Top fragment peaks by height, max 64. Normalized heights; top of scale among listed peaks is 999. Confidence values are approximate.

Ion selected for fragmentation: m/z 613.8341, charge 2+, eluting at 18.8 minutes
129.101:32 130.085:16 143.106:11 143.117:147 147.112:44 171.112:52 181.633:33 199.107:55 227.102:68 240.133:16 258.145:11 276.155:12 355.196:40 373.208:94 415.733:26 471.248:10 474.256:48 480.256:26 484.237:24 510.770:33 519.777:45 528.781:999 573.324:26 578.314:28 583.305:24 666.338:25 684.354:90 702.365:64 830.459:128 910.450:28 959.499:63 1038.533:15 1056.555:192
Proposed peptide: AVPEKEVTPEK [secure, 99%]
Formula: C54H91N13O19 | Monoisotopic mass: 1225.6554 Da | Error: -1.4 ppm | Intensity explained: 94% | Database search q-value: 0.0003 | Observed mass: 1225.654 Da
Identified fragments: {"y(9)++": 528.78, "y(9)": 1056.56, "a(2)": 143.12, "y(7)": 830.46, "y(3)": 373.21, "y(6)-H2O": 684.35, "int(PE)": 227.10, "y(6)": 702.37, "y(8)": 959.50, "int(TP)": 199.11, "b(2)": 171.11, "y(4)": 474.26, "y(9)-H2O++": 519.78, "y(1)": 147.11, "y(3)-H2O": 355.20, "y(1)-H2O": 129.10, "y(10)++": 578.31, "y(7)++": 415.73, "y(5)": 573.32, "y(8)++": 480.26, "int(PEKEV)": 583.31, "int(PEKE)": 484.24, "y(1)-NH3": 130.09, "y(9)-H2O": 1038.53, "y(2)": 276.16, "y(2)-H2O": 258.15, "y(8)-H2O++": 471.25}

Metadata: Sample organism: Arabidopsis thaliana. Recorded for this sample: genotype: DCS2 overexpression (YFP tag); treatment: immunoprecipitation bait DCS2 (YFP tag). Proteolytic enzyme: trypsin. Which instrument and fragmentation? Orbitrap Fusion and HCD.